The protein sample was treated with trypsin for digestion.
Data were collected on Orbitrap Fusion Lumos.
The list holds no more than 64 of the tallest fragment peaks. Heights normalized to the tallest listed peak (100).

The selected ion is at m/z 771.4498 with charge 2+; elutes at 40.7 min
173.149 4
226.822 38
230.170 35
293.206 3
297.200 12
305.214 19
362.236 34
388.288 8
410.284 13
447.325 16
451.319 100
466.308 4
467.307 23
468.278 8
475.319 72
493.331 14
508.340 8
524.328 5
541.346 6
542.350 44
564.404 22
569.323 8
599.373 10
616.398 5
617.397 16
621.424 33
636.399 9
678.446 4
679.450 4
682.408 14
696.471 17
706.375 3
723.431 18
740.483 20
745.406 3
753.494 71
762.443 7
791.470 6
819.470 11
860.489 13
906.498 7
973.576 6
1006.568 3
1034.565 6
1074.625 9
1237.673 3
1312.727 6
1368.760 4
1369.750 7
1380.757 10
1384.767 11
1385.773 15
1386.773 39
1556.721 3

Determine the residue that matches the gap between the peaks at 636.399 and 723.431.
The separation is 87.032, consistent with serine (S) at residue mass 87.032.

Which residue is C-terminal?
Lysine, symbol K.

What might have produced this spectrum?
(tmtpro)-YTLHSQGK(tmtpro)
Certainty: high

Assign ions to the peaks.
{"tag ion": 305.21, "y1": 451.32, "b1": 468.28, "y2": 508.34, "b2": 569.32, "y3": 636.40, "b3": 682.41, "y4": 723.43, "parent-H2O 2+": 762.44, "a4": 791.47, "b4": 819.47, "y5": 860.49, "b5": 906.50, "y6": 973.58, "a6": 1006.57, "b6": 1034.57, "y7": 1074.63}